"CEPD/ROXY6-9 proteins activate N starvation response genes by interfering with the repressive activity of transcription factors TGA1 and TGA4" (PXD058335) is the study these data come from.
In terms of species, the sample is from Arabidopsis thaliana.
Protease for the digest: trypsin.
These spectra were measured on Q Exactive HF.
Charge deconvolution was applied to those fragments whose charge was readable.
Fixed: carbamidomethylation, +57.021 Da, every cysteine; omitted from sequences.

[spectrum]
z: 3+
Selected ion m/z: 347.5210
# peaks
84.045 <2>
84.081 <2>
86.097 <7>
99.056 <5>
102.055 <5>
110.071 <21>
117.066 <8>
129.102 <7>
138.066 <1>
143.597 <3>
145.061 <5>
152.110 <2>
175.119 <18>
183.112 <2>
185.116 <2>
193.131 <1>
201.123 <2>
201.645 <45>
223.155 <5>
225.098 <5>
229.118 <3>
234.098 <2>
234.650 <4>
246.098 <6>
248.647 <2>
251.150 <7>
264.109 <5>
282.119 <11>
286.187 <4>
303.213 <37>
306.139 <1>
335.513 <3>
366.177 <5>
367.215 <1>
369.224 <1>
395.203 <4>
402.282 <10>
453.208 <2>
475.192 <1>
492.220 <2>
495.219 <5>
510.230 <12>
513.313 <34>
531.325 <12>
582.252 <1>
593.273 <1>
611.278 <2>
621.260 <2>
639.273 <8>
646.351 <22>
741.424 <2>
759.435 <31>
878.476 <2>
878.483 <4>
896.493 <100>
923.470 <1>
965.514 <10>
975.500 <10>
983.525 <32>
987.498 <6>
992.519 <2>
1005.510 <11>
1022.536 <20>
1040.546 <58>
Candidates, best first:
#1 GSHLDEVKR 0.99
Modifications: none
Calculated monoisotopic mass: 1039.5411 Da
Precursor error: +0.1 ppm
Cleavages seen: 8 of 8
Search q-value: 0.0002
Assignments:
* 84.05 = imm. E-H2O
* 84.08 = imm. K-NH3
* 86.10 = imm. L/I
* 102.06 = imm. E
* 110.07 = imm. H
* 117.07 = a2+
* 143.60 = y2-NH3++
* 145.06 = b2+
* 152.11 = y2++
* 175.12 = y1+
* 193.13 = y3-NH3++
* 201.12 = internal-LD-CO
* 201.65 = y3++
* 223.16 = internal-HL-CO
* 225.10 = internal-SH
* 229.12 = internal-LD
* 251.15 = internal-HL
* 264.11 = b3-H2O+
* 282.12 = b3+
* 286.19 = y2-NH3+
* 303.21 = y2+
* 366.18 = internal-HLD
* 395.20 = b4+
* 402.28 = y3+
* 453.21 = internal-SHLD
* 492.22 = b5-H2O+
* 495.22 = internal-HLDE
* 510.23 = b5+
* 513.31 = y4-H2O+
* 531.33 = y4+
* 611.28 = a6+
* 621.26 = b6-H2O+
* 639.27 = b6+
* 646.35 = y5+
* 741.42 = y6-H2O+
* 759.44 = y6+
* 878.48 = y7-H2O+
* 896.49 = y7+
* 965.51 = y8-H2O+
* 983.53 = y8+
* 1040.55 = p+